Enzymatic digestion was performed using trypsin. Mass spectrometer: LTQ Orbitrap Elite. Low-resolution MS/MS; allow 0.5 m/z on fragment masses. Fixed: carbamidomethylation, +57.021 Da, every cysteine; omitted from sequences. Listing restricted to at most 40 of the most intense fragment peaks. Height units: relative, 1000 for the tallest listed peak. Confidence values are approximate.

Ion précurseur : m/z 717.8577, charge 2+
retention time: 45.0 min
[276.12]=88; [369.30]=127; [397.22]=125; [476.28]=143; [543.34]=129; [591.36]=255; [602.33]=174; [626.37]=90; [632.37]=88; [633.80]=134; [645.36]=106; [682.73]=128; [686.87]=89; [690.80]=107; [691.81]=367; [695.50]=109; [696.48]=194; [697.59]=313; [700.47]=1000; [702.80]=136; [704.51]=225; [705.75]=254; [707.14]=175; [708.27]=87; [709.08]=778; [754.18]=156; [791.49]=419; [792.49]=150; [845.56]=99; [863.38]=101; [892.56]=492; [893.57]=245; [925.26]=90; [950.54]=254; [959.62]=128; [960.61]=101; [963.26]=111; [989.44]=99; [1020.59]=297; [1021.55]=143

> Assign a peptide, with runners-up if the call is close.
1) VDSLQTSLDAETR, probability 0.99

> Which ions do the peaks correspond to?
276.12: y(2)
476.28: y(4)
591.36: y(5)
704.51: y(6)
791.49: y(7)
892.56: y(8)
1020.59: y(9)
543.34: b(5)
959.62: b(9)
397.22: b(4)-H2O
626.37: b(6)-H2O
709.08: prec-H2O²⁺
792.49: y(7) 13C
893.57: y(8) 13C
1021.55: y(9) 13C

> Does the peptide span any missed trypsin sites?
Missed sites: 0.

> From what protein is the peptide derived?
Myosin-6 (Myh6, Q02566), residues 1596 to 1608 (other genes whose proteins hold it: 1).